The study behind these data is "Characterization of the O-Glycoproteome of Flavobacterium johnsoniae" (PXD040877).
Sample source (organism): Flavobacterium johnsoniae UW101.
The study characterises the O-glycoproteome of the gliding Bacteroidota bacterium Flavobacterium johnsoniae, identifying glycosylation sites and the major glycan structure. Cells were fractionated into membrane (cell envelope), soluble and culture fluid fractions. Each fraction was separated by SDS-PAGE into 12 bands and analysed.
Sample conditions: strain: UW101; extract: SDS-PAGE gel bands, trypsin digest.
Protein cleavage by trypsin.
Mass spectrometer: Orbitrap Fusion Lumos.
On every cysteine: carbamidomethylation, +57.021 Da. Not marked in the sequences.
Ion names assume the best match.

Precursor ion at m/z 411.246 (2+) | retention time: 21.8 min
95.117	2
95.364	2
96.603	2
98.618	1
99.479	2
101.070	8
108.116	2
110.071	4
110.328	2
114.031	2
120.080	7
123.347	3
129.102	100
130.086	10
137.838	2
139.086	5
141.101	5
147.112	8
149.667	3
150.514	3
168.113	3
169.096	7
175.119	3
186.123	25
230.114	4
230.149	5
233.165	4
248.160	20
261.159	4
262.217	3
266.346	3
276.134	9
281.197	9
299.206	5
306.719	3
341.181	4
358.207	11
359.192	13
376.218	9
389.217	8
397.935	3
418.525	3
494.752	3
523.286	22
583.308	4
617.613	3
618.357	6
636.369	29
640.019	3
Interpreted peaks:
101.070  imm(Q)
120.080  imm(F)
129.102  y1-H2O
130.086  y1-NH3
147.112  y1
168.113  b2-H2O
169.096  b2-NH3
186.123  b2
230.114  int. QT
230.149  y2-H2O
233.165  int. LF-CO
248.160  y2
261.159  int. LF
276.134  int. FQ
281.197  b3-H2O
299.206  b3
358.207  y3-H2O
359.192  y3-NH3
376.218  y3
389.217  int. LFQ
523.286  y4
618.357  y5-H2O
636.369  y5
Hits:
1. GKLFQTK: 99%
Modifications: none; Chemical formula: C38H64N10O10; Calculated monoisotopic mass: 820.4807 Da; Explained intensity: 82%; Backbone bonds with an ion: 5 of 6; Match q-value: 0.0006; Taxon: Flavobacterium johnsoniae; Residues the ladder does not order: G1-K2